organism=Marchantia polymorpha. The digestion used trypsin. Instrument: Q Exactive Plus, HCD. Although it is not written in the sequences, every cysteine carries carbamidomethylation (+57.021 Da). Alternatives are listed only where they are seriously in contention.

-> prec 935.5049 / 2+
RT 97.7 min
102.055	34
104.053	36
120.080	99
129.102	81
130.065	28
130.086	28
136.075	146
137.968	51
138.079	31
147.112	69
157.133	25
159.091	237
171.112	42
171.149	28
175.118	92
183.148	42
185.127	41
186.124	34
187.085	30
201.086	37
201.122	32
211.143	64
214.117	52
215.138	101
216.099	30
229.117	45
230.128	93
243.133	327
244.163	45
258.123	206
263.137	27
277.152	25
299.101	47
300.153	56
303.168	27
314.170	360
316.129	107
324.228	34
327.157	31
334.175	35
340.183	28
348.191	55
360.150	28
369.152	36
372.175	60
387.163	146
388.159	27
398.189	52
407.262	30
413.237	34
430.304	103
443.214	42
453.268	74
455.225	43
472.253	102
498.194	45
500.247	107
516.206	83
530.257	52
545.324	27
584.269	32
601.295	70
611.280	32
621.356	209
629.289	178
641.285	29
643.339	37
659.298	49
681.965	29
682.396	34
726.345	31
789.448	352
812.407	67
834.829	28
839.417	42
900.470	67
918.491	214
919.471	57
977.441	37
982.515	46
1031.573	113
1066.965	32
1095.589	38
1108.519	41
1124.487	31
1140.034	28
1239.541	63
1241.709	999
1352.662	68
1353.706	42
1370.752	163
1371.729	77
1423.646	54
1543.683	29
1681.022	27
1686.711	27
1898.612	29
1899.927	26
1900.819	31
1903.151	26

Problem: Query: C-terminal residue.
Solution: Lysine, i.e. K.

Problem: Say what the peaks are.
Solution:
1241.71,y11
314.17,b3
789.45,y7
243.13,b2
159.09,imm(W)
918.49,y8
621.36,y11 2+
258.12,internal-AW
629.29,b5
1370.75,y12
387.16,internal-EAW
1031.57,y9
500.25,b4
316.13,internal-WE
430.30,y4
472.25,a4
215.14,a2
120.08,imm(F)
230.13,internal-AW-CO
516.21,internal-EAWE
129.10,y1-H2O
453.27,internal-EPLI
601.30,a5
147.11,y1
900.47,y8-H2O
211.14,internal-PL
530.26,internal-PFDGI
171.11,internal-GI
183.15,internal-PL-CO
839.42,b7
201.09,internal-EA
643.34,internal-PFDGII
369.15,internal-EAW-H2O
102.06,imm(E)
324.23,internal-PLI
611.28,b5-H2O
726.35,b6
130.09,y1-NH3
340.18,internal-EPL
545.32,y5

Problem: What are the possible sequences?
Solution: LEAWEPLIEPFDGIIK
Probability correct: 99%

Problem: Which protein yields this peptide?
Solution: C2 domain-containing protein (AXG93_1504s1020, A0A176VPQ8), residues 40 to 55.

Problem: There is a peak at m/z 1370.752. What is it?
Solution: The peak at m/z 1370.752 is the ion y12, which here means the last 12 residues (EPLIEPFDGIIK), charge 1+.

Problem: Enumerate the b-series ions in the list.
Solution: b2, b3, b4, b5, b6 and b7.